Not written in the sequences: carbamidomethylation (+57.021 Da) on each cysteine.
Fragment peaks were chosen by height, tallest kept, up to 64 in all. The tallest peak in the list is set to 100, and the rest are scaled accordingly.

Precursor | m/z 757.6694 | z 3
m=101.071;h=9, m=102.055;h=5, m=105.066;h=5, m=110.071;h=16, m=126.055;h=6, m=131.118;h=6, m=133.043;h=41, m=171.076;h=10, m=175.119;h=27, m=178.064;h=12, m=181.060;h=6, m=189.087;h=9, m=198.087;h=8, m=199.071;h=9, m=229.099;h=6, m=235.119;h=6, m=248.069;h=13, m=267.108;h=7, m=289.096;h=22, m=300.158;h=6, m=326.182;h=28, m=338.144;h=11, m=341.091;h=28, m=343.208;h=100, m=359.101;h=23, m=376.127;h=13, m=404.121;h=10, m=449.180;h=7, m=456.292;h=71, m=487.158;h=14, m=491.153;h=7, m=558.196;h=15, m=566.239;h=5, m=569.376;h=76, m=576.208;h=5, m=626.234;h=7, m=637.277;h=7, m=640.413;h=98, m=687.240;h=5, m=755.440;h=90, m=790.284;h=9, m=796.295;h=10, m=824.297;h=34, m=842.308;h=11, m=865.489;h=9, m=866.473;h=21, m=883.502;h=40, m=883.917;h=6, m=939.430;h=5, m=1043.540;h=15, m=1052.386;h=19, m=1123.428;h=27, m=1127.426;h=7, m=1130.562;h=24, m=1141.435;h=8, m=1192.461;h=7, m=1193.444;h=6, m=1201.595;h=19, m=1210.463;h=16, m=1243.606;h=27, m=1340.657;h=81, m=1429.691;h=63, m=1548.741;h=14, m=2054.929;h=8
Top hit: ESCQAEHPMASCQDALLPAR
Estimated probability: 99%
Other contenders: none
Elemental formula: C91H147N29O33S3 | Monoisotopic mass: 2269.9878 Da | Share of listed intensity explained: 79% | Bonds covered: 13 of 19 | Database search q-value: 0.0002 | Precursor neutral mass: 2269.986 Da | Order not shown by the fragments: E1-S2, C3-Q4, E6-H7, P8-M9, S11-C12, P18-A19
Explained peaks: {"y1 +R": 175.119, "y3 +PA": 343.208, "y4 +L": 456.292, "y5 +L": 569.376, "y6 +A": 640.413, "y7 +D": 755.440, "y8 +Q": 883.502, "y10 +SC": 1130.562, "y11 +A": 1201.595, "y13 +PM": 1429.691, "y16++ +AEH": 883.917, "y18 +CQ": 2054.929, "b5": 576.208, "b7 +EH": 842.308, "b10 +PMA": 1141.435, "y3-NH3": 326.182, "y8-H2O": 865.489, "y8-NH3": 866.473, "y14-H2O": 1548.741, "y17-NH3++": 939.430, "b2-H2O": 199.071, "b3-H2O": 359.101, "b4-H2O": 487.158, "b5-H2O": 558.196, "b6-H2O": 687.240, "b7-H2O": 824.297, "b9-H2O": 1052.386, "b10-H2O": 1123.428, "b11-H2O": 1210.463, "a1": 102.055, "a2": 189.087, "PM internal": 229.099, "HP internal": 235.119, "SC internal": 248.069, "EH internal": 267.108, "CQ internal": 289.096, "AEH internal": 338.144, "SCQ internal": 376.127, "CQD internal": 404.121, "SCQD internal": 491.153, "imm Q": 101.071, "imm H": 110.071, "imm C(cam)": 133.043}

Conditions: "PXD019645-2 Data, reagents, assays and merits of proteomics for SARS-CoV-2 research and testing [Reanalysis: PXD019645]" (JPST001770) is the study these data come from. The protease here was trypsin. Instrument | Orbitrap Fusion Lumos.